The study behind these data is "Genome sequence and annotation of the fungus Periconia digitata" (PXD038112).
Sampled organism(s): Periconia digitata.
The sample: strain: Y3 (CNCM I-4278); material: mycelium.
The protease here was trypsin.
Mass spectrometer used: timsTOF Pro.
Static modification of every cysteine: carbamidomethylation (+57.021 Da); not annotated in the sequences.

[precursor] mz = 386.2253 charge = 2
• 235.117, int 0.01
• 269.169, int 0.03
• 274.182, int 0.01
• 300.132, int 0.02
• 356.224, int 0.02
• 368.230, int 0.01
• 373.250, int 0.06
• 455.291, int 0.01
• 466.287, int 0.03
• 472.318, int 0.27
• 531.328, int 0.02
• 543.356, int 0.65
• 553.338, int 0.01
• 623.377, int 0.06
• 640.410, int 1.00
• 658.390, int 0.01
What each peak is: 274.18 = y2+, 300.13 = b3+, 356.22 = y3-NH3+, 373.25 = y3+, 455.29 = y4-NH3+, 472.32 = y4+, 543.36 = y5+, 623.38 = y6-NH3+, 640.41 = y6+
Possible sequences:
1) MPAVVVR [99%]
PTMs: none; Calculated mass: 770.4473 Da; Precursor error: -14.5 ppm; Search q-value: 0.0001; Neutral mass: 770.436 Da; Peptide ends: one end was not made by the enzyme; Residues the ladder does not order: V6-R7